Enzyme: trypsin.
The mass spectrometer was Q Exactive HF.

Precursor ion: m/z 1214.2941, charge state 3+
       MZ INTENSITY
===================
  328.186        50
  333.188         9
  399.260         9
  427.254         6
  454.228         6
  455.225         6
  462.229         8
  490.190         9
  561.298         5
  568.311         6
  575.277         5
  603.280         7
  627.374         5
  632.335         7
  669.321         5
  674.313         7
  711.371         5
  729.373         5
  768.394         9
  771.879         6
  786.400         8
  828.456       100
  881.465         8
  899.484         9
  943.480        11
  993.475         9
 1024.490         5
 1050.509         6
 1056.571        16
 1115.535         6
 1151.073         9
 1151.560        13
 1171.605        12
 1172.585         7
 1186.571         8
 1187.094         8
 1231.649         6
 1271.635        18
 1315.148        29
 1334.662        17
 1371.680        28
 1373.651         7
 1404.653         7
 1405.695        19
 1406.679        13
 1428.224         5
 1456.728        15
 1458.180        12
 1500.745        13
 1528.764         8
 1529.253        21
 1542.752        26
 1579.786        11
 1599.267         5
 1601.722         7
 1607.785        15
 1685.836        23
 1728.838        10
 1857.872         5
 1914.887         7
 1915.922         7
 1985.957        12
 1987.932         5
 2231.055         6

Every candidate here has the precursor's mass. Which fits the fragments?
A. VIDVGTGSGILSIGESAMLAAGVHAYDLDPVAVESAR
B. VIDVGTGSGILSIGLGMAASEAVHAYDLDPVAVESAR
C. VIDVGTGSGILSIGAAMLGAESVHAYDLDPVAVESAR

Answer: C
Matched b and y ions stand at 25 for A, 25 for B and 31 for C.

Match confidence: 0.99
Explained peaks:
b3	328.186
y3	333.188
a4	399.260
b4	427.254
y4	462.229
y5	561.298
y6	632.335
b8-H2O	711.371
b8	729.373
b9-H2O	768.394
y14^2+	771.879
b9	786.400
y8	828.456
b10-H2O	881.465
b10	899.484
y9	943.480
y19^2+	993.475
y10	1056.571
y21^2+	1115.535
y22^2+	1151.073
y11	1171.605
y23^2+	1186.571
y25^2+	1271.635
y26^2+	1315.148
y12	1334.662
y27^2+	1371.680
y13	1405.695
y28^2+	1428.224
y29^2+	1456.728
y31^2+	1528.764
y31^2+ M+1	1529.253
y14	1542.752
y33-NH3^2+	1599.267
y33^2+	1607.785
y16	1728.838
y17	1857.872
y19	1985.957